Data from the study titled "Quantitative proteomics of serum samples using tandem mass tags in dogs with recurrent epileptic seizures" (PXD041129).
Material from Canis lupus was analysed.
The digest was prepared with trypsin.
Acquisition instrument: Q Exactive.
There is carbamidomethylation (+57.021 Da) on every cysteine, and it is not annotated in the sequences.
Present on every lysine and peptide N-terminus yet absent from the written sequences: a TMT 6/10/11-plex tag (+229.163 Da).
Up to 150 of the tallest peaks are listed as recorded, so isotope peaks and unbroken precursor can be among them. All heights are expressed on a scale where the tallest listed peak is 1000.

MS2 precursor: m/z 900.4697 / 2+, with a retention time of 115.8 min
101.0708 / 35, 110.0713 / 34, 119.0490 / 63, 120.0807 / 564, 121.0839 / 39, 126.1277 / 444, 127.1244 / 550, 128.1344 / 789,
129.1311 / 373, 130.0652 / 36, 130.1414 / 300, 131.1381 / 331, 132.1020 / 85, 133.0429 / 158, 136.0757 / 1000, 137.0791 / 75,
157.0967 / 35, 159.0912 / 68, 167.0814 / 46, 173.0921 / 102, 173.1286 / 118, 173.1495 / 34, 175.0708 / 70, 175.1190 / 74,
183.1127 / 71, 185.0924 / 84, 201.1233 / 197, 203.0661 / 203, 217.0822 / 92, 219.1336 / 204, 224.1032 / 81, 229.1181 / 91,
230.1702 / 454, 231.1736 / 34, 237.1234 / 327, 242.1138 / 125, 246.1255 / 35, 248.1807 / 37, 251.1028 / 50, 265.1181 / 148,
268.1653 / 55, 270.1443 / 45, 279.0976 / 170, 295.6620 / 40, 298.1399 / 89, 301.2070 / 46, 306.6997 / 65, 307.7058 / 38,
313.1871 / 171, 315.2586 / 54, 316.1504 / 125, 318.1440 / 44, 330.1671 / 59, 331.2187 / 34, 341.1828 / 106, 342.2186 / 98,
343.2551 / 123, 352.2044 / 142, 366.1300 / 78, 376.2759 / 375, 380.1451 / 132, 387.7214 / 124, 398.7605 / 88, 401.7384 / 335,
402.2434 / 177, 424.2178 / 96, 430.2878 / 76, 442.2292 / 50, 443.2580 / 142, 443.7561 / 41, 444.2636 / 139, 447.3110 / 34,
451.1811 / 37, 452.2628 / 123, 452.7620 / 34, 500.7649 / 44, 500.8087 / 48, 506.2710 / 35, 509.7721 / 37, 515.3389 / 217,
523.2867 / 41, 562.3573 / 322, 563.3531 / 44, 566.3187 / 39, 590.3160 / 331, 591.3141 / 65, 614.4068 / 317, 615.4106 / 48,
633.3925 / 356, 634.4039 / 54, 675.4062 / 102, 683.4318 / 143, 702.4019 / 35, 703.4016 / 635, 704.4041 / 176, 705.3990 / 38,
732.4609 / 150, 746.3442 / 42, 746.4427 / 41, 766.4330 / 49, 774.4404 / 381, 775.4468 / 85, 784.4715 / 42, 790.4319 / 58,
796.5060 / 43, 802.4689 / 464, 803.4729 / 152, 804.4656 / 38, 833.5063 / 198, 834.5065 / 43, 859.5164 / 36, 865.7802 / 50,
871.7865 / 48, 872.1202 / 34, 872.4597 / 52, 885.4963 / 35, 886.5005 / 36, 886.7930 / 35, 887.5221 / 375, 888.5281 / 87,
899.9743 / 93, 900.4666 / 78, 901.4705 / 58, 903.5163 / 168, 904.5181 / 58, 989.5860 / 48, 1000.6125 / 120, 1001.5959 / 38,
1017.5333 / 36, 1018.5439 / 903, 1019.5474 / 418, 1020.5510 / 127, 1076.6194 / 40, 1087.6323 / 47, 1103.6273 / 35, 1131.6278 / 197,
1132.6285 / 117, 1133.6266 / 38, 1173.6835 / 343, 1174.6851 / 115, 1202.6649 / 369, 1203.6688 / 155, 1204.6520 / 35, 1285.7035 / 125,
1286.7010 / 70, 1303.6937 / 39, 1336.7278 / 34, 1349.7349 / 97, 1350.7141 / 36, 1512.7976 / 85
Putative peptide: LSCLVTDLATYDSL
Reliability: confident
Calculated monoisotopic mass: 1798.9226 Da
Bond coverage: 11 of 13
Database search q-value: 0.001
Termini: one end was not made by the enzyme
Peak labels:
126.13: tag reporter
127.12: tag reporter
128.13: tag reporter
129.13: tag reporter
130.14: tag reporter
131.14: tag reporter
132.10: y1
133.04: imm. C(cam)
136.08: imm. Y
137.08: imm. Y isotope
201.12: y2-H2O
219.13: y2
230.17: intact tag
231.17: intact tag isotope
315.26: a1
316.15: y3-H2O
330.17: internal-TDL
343.26: b1
366.13: internal-YDS
380.15: internal-TYD
430.29: b2
451.18: internal-ATYD
590.32: b3
591.31: b3 isotope
675.41: a4
703.40: b4
704.40: b4 isotope
802.47: b5
803.47: b5 isotope
900.47: precursor++
903.52: b6
904.52: b6 isotope
1018.54: b7
1019.55: b7 isotope
1020.55: b7 2nd isotope
1103.63: a8
1131.63: b8
1132.63: b8 isotope
1133.63: b8 2nd isotope
1202.66: b9
1203.67: b9 isotope
1285.70: b10-H2O
1286.70: b10-H2O isotope